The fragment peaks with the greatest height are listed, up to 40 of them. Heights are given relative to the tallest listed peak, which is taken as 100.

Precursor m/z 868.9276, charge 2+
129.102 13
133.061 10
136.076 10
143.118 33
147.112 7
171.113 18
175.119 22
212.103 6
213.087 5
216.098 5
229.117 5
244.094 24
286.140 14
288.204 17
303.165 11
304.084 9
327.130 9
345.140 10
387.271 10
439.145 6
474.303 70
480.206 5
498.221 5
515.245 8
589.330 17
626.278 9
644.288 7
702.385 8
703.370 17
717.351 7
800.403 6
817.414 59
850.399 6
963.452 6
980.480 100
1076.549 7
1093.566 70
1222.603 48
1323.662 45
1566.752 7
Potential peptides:
#1 GIDQTELYNNN[Deamidated]SVLR - 99%
Precursor mass error: +1.7 ppm
Explained intensity: 87%
Neutral mass: 1735.841 Da
Order not fixed by the main ion series: G1-I2
Identified fragments:
980.48 y8
1093.57 y9
474.30 y4
817.41 y7
1222.60 y10
1323.66 y11
143.12 a2
244.09 int. DQ
175.12 y1
171.11 b2
703.37 y6
589.33 y5
288.20 y2
286.14 b3
387.27 y3
136.08 imm Y
345.14 int. DQT
327.13 int. DQT-18
626.28 b6-18
515.25 b5
644.29 b6
1566.75 y13
717.35 y12-18^2
963.45 y8-17
498.22 b5-17
216.10 int. DQ-28
229.12 int. ID

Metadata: Sample from Maribacter sp. MAR_2009_72. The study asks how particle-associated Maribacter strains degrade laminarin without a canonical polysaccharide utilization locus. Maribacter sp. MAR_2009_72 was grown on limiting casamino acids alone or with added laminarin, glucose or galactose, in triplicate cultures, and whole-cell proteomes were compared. Conditions of this sample: strain: MAR_2009_72 (DSM 29384); material: cells; medium: HaHa_100V with 0.3 g/L casamino acids; treatment: galactose; dose: 2 g/L; time: harvest at OD600 0.25. The protease used was trypsin. The peptide ions were fragmented by HCD; the mass spectrometer was Q Exactive HF.